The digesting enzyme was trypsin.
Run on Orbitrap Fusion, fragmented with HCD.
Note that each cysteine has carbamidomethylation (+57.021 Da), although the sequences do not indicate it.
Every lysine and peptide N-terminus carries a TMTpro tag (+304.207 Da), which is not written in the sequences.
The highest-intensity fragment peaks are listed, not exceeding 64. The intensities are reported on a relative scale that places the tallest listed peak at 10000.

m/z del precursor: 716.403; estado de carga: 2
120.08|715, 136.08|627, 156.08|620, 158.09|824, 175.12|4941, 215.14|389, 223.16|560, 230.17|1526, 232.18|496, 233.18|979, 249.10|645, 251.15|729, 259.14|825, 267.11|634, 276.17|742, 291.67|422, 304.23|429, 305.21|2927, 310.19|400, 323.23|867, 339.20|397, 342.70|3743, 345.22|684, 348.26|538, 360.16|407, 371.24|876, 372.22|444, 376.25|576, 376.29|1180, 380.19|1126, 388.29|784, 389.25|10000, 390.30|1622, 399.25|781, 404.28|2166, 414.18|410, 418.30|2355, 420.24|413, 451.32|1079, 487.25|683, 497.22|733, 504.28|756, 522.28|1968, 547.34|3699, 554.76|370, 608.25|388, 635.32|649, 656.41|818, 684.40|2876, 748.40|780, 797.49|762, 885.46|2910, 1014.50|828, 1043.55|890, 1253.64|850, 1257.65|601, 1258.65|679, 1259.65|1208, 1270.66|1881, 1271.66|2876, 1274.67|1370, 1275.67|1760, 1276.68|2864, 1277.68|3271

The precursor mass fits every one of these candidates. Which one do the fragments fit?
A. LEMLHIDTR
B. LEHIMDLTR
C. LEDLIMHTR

B, peptide LEHIMDLTR.

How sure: secure, 99%
Ion assignments:
m/z 158.09: y1-NH3
m/z 175.12: y1
m/z 215.14: int(LT)
m/z 223.16: int(HI-CO)
m/z 249.10: int(EH-H2O)
m/z 251.15: int(HI)
m/z 259.14: y2-NH3
m/z 267.11: int(EH)
m/z 276.17: y2
m/z 305.21: tag ion
m/z 360.16: int(IMD)
m/z 371.24: y3-H2O
m/z 372.22: y3-NH3
m/z 380.19: int(EHI)
m/z 389.25: y3
m/z 390.30: a1
m/z 399.25: b4(2+)
m/z 418.30: b1
m/z 487.25: y4-NH3
m/z 497.22: int(HIMD)
m/z 504.28: y4
m/z 522.28: b6(2+)
m/z 547.34: b2
m/z 635.32: y5
m/z 656.41: a3
m/z 684.40: b3
m/z 748.40: y6
m/z 797.49: b4
m/z 885.46: y7
m/z 1014.50: y8
m/z 1043.55: b6